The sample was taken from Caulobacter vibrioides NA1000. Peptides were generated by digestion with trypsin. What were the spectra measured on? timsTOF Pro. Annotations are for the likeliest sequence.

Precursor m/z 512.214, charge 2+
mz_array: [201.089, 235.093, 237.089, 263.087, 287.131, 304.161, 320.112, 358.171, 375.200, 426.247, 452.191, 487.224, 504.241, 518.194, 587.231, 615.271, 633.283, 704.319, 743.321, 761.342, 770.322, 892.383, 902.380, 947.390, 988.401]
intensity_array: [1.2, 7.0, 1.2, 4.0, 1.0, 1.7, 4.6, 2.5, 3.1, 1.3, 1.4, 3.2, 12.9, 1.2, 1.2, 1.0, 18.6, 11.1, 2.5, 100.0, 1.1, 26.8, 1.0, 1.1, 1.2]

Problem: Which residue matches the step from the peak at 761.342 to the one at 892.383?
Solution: The peaks are 131.041 apart, matching methionine (M) with residue mass 131.040.

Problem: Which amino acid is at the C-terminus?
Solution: Arginine, R.

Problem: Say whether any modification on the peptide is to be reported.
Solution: No, none to report.

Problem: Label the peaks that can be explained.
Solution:
304.16: y2
375.20: y3
504.24: y4
633.28: y5
704.32: y6
761.34: y7
892.38: y8
263.09: b2
320.11: b3
287.13: y2-NH3
358.17: y3-NH3
615.27: y5-H2O
743.32: y7-H2O
235.09: a2
201.09: internal AE

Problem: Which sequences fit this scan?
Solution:
#1 MMGAEEAER (confidence 99%)